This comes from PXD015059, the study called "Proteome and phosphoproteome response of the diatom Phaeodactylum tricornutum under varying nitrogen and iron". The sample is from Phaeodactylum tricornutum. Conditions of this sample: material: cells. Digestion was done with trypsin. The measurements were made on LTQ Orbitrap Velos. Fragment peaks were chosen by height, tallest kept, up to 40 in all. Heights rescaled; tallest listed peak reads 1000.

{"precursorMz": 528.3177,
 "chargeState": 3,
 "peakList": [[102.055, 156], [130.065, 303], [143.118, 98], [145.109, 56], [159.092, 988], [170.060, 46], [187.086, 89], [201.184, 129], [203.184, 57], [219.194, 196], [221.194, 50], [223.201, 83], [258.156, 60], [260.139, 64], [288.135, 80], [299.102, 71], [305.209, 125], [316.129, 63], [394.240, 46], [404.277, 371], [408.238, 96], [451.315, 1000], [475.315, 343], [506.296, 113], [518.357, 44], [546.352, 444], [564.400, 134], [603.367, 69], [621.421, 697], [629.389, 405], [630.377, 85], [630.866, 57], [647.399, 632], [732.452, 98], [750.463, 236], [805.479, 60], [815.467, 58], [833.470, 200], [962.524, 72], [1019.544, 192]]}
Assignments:
| m/z | ion |
|---|---|
| 451.315 | y1 +K[iTRAQ8plex] |
| 564.400 | y2 +I |
| 621.421 | y3 +G |
| 750.463 | y4 +E |
| 404.277 | b1 +[iTRAQ8plex]-V |
| 475.315 | b2 +A |
| 546.352 | b3 +A |
| 647.399 | b4 +T |
| 833.470 | b5 +W |
| 962.524 | b6 +E |
| 1019.544 | b7 +G |
| 732.452 | y4-H2O |
| 629.389 | b4-H2O |
| 815.467 | b5-H2O |
| 518.357 | a3 |
| 805.479 | a5 |
| 260.139 | internal-TW-CO |
| 288.135 | internal-TW |
| 316.129 | internal-WE |
| 102.055 | Imm-E |
| 159.092 | Imm-W |
| 305.209 | whole tag |
Peptide candidates:
1) [iTRAQ8plex]-VAATWEGIK[iTRAQ8plex] [almost certain]
PTMs: an iTRAQ 8-plex tag on the N-terminus and an iTRAQ 8-plex tag on K9
Monoisotopic mass: 1581.9340 Da
From protein: Transaldolase (PTTT1_LOCUS7228, A0A8J9X1Q8)
Residues: 59-67
Order taken from the database: none